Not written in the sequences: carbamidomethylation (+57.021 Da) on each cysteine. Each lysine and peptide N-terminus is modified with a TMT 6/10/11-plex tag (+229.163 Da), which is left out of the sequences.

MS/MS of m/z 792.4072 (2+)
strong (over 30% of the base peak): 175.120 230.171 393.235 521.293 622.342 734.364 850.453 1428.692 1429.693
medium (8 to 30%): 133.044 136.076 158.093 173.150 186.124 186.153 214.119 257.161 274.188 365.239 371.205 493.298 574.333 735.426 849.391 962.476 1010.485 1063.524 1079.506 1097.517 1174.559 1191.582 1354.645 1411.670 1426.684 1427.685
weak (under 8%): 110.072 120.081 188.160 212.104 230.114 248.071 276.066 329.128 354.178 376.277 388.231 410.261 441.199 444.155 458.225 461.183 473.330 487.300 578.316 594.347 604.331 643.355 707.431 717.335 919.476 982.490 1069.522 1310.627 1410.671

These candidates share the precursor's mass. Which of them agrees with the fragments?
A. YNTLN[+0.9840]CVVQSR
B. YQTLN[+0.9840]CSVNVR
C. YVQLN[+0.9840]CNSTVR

B
The number of matched b and y ions is 3 for A, 18 for B and 5 for C.

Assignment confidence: 99%
Peaks accounted for: y1 = 175.120, y2 = 274.188, y3 = 388.231, y4 = 487.300, y5 = 574.333, y6 = 734.364, y7 = 849.391, y8 = 962.476, y9 = 1063.524, y10 = 1191.582, b1 = 393.235, b2 = 521.293, b3 = 622.342, b4 = 735.426, b5 = 850.453, b6 = 1010.485, b7 = 1097.517, b9 = 1310.627, y1-NH3 = 158.093, y2-NH3 = 257.161, y3-NH3 = 371.205, y6-NH3 = 717.335, y10-NH3 = 1174.559, b3-H2O = 604.331, b7-H2O = 1079.506, a1 = 365.239, a2 = 493.298, a3 = 594.347, a4 = 707.431, a6 = 982.490, a7 = 1069.522, internal-VN-CO = 186.124, internal-QT-H2O = 212.104, internal-VN = 214.119, internal-QT = 230.114, internal-CS = 248.071, internal-N[+0.9840]C = 276.066, internal-QTLN[+0.9840] = 458.225, internal-CSVN = 461.183, imm C(cam) = 133.044, imm Y = 136.076, intact tag = 230.171